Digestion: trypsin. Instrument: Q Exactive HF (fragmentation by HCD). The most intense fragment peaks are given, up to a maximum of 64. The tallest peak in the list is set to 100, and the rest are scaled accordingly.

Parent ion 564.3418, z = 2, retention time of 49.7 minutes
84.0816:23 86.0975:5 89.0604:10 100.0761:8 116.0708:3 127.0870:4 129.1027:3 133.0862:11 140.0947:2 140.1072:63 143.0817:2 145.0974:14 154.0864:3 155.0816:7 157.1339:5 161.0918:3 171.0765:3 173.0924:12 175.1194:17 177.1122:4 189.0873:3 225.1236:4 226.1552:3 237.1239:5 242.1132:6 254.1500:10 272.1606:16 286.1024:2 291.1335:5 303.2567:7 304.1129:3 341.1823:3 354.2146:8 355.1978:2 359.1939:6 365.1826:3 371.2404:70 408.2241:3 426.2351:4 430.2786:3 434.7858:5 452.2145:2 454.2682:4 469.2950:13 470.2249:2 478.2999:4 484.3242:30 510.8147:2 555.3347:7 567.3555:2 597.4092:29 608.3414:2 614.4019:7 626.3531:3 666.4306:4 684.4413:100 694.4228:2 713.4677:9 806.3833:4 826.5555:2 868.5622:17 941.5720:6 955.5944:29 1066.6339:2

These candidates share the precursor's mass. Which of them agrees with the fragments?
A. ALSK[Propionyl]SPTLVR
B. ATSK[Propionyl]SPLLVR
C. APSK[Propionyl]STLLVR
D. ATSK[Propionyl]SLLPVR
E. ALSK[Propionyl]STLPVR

ATSK[Propionyl]SLLPVR (D).

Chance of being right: 0.90
Peak labels: 86.0975: Imm-L/I | 145.0974: a2+ | 155.0816: b2-H2O+ | 161.0918: internal TS-CO | 171.0765: internal TS-H2O | 173.0924: b2+ | 175.1194: y1+ | 189.0873: internal TS | 242.1132: b3-H2O+ | 254.1500: internal SK[Propionyl]-H2O | 272.1606: internal SK[Propionyl] | 341.1823: internal SK[Propionyl]S-H2O | 354.2146: y3-NH3+ | 359.1939: internal SK[Propionyl]S | 371.2404: y3+ | 426.2351: b4-H2O+ | 434.7858: y7++ | 469.2950: y8-H2O++ | 478.2999: y8++ | 484.3242: y4+ | 555.3347: prec-H2O++ | 597.4092: y5+ | 626.3531: b6-H2O+ | 666.4306: y6-H2O+ | 684.4413: y6+ | 868.5622: y7+ | 955.5944: y8+